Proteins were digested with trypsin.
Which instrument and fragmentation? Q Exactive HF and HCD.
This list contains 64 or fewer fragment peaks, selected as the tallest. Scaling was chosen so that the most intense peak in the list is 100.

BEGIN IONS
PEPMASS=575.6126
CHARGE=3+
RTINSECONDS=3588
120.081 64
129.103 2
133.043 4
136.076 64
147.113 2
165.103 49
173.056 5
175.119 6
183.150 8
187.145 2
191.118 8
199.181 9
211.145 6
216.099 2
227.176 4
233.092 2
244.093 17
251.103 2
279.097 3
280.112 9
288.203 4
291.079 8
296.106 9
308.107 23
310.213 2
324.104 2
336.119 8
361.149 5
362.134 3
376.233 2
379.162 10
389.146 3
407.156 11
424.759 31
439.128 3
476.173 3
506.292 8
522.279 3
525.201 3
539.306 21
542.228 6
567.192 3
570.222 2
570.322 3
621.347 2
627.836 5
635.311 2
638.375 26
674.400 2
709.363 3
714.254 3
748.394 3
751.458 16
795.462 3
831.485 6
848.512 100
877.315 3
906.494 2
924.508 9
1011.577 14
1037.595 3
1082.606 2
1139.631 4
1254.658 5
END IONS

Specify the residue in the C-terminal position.
R (arginine).

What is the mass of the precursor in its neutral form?
Using (m/z − 1.00728) × 3, the mass is 1723.816 Da.

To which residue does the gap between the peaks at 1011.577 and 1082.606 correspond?
The step is 71.029; alanine (A) has residue mass 71.037 and matches it.

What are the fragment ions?
mz,ion
175.12,y1
288.20,y2
539.31,y4
638.38,y5
751.46,y6
376.23,y6++
848.51,y7
424.76,y7++
1011.58,y8
506.29,y8++
1082.61,y9
1139.63,y10
570.32,y10++
1254.66,y11
627.84,y11++
709.36,y12++
308.11,b2
714.25,b6
877.32,b7
522.28,y4-NH3
621.35,y5-NH3
831.49,y7-NH3
280.11,a2
173.06,N(+0.98)G internal
183.15,PL-CO internal
211.15,PL internal
244.09,N(+0.98)GA internal
251.10,YN(+0.98)-CO internal
279.10,YN(+0.98) internal
296.11,C(+57.02)Y-CO internal
310.21,PLV internal
324.10,C(+57.02)Y internal
336.12,YN(+0.98)G internal
407.16,YN(+0.98)GA internal
439.13,C(+57.02)YN(+0.98) internal
674.40,PLVNHL internal
120.08,imm. F
133.04,imm. C(cam)
136.08,imm. Y

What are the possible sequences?
FC(+57.02)YN(+0.98)GAYPLVNHLR (prob. 99%)

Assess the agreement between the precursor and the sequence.
The calculated m/z is 575.6120, so the error is +1.1 ppm.

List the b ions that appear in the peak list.
b2, b6 and b7.